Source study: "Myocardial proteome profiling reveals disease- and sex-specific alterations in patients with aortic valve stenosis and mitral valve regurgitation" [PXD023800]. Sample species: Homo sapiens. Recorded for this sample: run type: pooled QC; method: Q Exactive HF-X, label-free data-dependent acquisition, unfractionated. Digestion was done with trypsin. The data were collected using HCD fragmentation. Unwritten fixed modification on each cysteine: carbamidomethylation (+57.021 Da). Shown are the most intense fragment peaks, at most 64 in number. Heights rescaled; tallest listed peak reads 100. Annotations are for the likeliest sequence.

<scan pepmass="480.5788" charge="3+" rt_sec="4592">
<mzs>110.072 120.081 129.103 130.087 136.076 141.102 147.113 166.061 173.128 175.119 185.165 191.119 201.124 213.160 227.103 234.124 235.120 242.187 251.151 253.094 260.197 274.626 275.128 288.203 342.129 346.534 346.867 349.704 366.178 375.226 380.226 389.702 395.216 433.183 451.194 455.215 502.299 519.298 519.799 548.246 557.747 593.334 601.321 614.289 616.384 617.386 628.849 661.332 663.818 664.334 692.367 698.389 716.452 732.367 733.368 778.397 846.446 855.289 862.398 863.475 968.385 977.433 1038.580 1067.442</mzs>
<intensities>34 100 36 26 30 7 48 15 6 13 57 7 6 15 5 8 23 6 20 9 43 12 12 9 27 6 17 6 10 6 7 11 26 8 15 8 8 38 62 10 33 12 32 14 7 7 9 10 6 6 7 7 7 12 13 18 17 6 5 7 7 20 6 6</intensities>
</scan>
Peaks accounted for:
| m/z | ion |
|---|---|
| 147.11 | y1 |
| 260.20 | y2 |
| 375.23 | y3 |
| 601.32 | y5 |
| 862.40 | y7 |
| 977.43 | y8 |
| 557.75 | y9 2+ |
| 614.29 | y10 2+ |
| 663.82 | y11 2+ |
| 213.16 | b2 |
| 129.10 | y1-H2O |
| 130.09 | y1-NH3 |
| 242.19 | y2-H2O |
| 185.17 | a2 |
| 342.13 | int(PED) |
| 366.18 | int(IHD) |
| 455.22 | int(PEDI) |
| 110.07 | immonium H |
Possible identities: {"LVIHDCTPEDIK": 0.99}
Chemical formula: C62H102N16O21S; Calculated mass: 1438.7126 Da; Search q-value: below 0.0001; Precursor neutral mass: 1438.715 Da; Order taken from the database: C6-T7, P8-E9